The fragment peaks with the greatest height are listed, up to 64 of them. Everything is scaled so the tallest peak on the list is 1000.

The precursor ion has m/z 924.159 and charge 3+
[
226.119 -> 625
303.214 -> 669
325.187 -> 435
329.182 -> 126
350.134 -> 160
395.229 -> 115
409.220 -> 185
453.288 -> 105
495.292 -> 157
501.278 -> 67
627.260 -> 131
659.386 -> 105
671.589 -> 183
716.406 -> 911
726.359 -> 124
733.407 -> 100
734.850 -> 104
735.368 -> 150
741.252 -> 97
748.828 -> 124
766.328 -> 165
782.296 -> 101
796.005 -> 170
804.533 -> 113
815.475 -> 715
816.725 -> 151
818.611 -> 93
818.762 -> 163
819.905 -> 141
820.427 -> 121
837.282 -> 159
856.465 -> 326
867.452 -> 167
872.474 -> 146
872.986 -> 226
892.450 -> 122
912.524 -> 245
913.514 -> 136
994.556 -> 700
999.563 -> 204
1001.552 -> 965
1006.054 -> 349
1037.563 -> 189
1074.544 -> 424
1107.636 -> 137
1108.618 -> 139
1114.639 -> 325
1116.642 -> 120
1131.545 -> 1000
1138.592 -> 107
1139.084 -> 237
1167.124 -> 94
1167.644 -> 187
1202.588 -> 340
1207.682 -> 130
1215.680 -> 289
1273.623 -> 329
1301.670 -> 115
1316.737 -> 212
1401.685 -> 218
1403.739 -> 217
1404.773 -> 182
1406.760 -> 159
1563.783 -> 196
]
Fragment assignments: {"y2": 303.21, "y5": 659.39, "y6": 716.41, "y7": 815.48, "y8": 1001.55, "y8++": 501.28, "y9": 1114.64, "y10": 1215.68, "y11": 1316.74, "y13": 1563.78, "y19++": 1074.54, "y20++": 1138.59, "y23+++": 867.45, "b5": 495.29, "b12": 1207.68, "b16-H2O++": 819.91, "int PQV": 325.19, "y20++ 13C": 1139.08}
Best candidate: GLPQVKPETASVC(cam)STTLWVGQLDKR [very high]
Molecular formula: C121H200N34O38S | Calculated monoisotopic mass: 2769.4483 Da | Bonds covered: 12 of 24 | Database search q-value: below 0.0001 | Protein's organism: Homo sapiens | Measured neutral mass: 2769.455 Da

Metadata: Origin (species): Homo sapiens. Recorded for this sample: strain: HEK293T; material: cells; treatment: paclitaxel (mitotic arrest); time: mitosis; medium: DMEM with 10% fetal bovine serum; extract: anti-FLAG immunoprecipitation, in-gel digest. Digestion protease: trypsin. MS/MS on Q Exactive HF, fragmentation by HCD.